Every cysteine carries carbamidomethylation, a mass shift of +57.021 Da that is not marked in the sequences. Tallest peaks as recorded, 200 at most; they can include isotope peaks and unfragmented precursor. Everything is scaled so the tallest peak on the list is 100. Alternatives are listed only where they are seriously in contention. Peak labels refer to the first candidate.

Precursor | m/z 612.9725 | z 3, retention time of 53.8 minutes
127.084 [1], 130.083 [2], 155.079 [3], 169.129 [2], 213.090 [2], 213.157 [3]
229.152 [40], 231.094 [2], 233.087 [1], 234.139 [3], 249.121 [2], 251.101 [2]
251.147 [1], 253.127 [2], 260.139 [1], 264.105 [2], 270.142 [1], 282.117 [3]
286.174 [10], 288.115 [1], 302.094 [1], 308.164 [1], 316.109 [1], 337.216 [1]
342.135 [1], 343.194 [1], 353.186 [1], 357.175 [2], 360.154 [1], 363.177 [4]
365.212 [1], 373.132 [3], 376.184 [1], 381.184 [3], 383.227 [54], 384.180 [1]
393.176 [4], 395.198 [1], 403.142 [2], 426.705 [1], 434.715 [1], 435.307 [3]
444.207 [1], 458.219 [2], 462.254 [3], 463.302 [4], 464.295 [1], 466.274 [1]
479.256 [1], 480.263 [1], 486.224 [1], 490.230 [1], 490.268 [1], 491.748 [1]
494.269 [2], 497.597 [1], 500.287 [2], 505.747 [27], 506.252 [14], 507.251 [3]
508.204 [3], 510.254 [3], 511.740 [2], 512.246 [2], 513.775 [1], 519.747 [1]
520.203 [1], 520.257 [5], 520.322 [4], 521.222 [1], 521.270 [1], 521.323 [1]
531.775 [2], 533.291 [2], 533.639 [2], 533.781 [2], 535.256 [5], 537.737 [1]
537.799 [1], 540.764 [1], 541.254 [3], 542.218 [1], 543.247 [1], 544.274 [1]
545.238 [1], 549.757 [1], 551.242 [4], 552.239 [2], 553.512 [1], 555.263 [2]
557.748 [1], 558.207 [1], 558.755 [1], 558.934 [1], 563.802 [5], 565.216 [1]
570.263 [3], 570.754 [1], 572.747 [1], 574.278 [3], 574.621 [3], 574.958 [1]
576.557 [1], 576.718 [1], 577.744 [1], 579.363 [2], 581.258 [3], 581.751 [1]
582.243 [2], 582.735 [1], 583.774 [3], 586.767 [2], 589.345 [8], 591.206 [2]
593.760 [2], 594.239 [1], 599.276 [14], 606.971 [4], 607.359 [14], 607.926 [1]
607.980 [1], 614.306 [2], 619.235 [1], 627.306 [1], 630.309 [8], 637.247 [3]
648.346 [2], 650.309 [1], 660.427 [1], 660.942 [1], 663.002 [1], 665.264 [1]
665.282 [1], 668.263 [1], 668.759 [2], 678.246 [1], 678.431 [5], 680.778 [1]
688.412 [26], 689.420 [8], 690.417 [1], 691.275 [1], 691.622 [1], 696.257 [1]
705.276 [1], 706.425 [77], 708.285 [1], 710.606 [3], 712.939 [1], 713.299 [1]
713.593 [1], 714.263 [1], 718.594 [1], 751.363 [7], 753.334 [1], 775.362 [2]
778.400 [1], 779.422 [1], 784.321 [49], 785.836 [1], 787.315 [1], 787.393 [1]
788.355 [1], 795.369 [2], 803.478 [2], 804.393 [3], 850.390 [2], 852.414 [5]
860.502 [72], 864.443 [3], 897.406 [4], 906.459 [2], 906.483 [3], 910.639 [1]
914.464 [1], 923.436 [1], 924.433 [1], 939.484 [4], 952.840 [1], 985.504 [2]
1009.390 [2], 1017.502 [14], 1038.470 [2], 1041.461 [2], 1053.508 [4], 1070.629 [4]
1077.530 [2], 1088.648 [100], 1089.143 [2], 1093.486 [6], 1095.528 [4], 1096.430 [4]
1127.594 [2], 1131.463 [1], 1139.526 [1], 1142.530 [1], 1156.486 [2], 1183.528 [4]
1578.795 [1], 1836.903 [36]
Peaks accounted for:
751.363 y6
376.184 y6++
852.414 y7 +T
426.705 y7++
923.436 y8 +A
1038.470 y9 +D
519.747 y9++
1139.526 y10 +T
570.263 y10++
260.139 b2 +MK
914.464 b8
985.504 b9 +A
229.152 y2-NH3
535.256 b10-NH3++
606.971 p-H2O+++
1836.903 p
924.433 y8 M+1
Putative peptide: MKPVELTDATFNDEVK
Estimated probability: 0.25
Neutral mass: 1835.896 Da

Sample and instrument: Sample: Cuniculiplasma divulgatum. Cells bead-beaten in ammonium bicarbonate with protease inhibitors; RapiGest denaturation, DTT/iodoacetamide, overnight trypsin digestion; glycophosphorylase B standard spiked; nanoACQUITY UPLC with SYNAPT G2-Si label-free quantification. Experimental condition: strain: S5 (JCM 30642T); material: cells; medium: modified DSMZ medium 88. Protease used: trypsin.